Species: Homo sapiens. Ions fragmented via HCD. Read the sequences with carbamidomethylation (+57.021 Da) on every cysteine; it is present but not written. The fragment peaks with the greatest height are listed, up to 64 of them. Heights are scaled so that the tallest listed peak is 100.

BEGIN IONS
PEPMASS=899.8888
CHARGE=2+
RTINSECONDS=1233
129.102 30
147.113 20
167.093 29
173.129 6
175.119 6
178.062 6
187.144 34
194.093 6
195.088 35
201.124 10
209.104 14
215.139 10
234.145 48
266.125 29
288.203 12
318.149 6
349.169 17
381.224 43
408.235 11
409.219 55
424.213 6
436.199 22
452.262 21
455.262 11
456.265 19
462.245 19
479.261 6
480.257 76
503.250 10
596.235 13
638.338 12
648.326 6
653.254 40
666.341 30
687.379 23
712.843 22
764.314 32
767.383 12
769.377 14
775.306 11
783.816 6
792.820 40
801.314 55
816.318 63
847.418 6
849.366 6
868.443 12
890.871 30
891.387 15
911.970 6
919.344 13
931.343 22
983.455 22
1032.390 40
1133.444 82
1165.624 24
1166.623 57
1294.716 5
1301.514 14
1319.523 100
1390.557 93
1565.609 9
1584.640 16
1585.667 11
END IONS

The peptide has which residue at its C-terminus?
K, lysine.

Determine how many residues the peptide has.
It has 16 residues.

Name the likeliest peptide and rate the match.
TIGHAWTTDYGCSDSK
Match probability: 0.99
Lower-ranked matches: none

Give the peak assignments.
129.102: y1-H2O | 147.113: y1 | 167.093: int(GH-CO) | 187.144: a2 | 195.088: int(GH) | 209.104: int(HA) | 215.139: b2 | 234.145: y2 | 266.125: int(GHA) | 349.169: y3 | 381.224: a4 | 409.219: b4 | 436.199: y4 | 452.262: a5 | 462.245: b5-H2O | 480.257: b5 | 596.235: y5 | 638.338: a6 | 648.326: b6-H2O | 653.254: y6 | 666.341: b6 | 764.314: y13++ | 767.383: b7 | 783.816: y14-H2O++ | 792.820: y14++ | 816.318: y7 | 849.366: y15++ | 868.443: b8 | 890.871: parent-H2O++ | 891.387: parent-NH3++ | 931.343: y8 | 983.455: b9 | 1032.390: y9 | 1133.444: y10 | 1301.514: y11-H2O | 1319.523: y11 | 1390.557: y12 | 1565.609: b14 | 1584.640: y14